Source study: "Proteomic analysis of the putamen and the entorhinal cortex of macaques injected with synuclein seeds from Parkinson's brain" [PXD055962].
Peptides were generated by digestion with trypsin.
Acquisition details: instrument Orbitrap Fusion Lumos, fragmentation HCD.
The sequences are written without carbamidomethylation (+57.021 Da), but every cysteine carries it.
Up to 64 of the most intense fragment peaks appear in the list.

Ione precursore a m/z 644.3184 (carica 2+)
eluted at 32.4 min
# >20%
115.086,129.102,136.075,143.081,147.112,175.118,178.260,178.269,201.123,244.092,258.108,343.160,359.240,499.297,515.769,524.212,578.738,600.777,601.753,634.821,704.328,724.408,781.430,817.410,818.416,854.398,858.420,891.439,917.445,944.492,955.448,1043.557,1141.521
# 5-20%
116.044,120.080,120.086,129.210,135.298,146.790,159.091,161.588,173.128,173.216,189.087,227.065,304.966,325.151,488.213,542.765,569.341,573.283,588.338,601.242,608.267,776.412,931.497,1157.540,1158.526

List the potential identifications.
{"AADLPDRDTWK": "high, 99%"}

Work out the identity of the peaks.
- a2, 115.09
- y1-H2O, 129.10
- b2, 143.08
- y1, 147.11
- immonium W, 159.09
- b3, 258.11
- y8 2+, 515.77
- y9 2+, 573.28
- b8, 854.40
- y7, 917.45
- b9, 955.45
- b10, 1141.52